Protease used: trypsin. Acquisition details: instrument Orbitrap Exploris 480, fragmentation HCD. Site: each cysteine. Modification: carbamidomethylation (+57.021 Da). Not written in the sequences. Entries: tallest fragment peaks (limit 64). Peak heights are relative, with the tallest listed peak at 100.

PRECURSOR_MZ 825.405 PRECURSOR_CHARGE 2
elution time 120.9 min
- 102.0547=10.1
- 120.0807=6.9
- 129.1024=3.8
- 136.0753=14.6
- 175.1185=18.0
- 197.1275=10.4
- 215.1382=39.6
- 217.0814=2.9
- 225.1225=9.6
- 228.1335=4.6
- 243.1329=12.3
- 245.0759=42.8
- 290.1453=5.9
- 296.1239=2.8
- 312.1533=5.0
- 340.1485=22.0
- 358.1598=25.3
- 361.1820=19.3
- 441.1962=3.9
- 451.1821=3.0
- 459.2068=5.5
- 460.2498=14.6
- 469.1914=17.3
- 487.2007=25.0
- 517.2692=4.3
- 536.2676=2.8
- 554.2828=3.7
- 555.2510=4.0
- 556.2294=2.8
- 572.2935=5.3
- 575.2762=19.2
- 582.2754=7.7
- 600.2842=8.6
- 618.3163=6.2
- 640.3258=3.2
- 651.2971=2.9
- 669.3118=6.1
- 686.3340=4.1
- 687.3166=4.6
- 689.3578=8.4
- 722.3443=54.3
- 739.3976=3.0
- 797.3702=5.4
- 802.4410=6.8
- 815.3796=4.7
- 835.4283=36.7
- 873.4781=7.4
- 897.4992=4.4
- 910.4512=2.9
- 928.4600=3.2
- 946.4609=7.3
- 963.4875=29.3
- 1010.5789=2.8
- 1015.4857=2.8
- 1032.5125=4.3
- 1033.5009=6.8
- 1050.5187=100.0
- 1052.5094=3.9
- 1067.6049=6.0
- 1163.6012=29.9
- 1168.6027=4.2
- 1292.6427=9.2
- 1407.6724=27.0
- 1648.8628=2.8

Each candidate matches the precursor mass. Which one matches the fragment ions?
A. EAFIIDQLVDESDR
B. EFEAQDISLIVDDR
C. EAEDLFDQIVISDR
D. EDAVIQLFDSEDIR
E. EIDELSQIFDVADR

E: EIDELSQIFDVADR.

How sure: 0.99
Marked peaks:
ion	m/z
y1	175.1185
y2	290.1453
y3	361.1820
y4	460.2498
y5	575.2762
y6	722.3443
y7	835.4283
y8	963.4875
y9	1050.5187
y10	1163.6012
y11	1292.6427
y12	1407.6724
b2	243.1329
b3	358.1598
b4	487.2007
b5	600.2842
b6	687.3166
b7	815.3796
b8	928.4600
y8-NH3	946.4609
y9-H2O	1032.5125
y9-NH3	1033.5009
b2-H2O	225.1225
b3-H2O	340.1485
b4-H2O	469.1914
b5-H2O	582.2754
b6-H2O	669.3118
b7-H2O	797.3702
b8-H2O	910.4512
a1	102.0547
a2	215.1382
a4	459.2068
a5	572.2935
int(DE-CO)	217.0814
int(DE)	245.0759
imm(F)	120.0807
Probably co-isolated: ITSKPVAEALGYEAFAPESVLNVA [z=3] - b9 897.4992, b10 1010.5789, b11 1067.6049, b16 1648.8628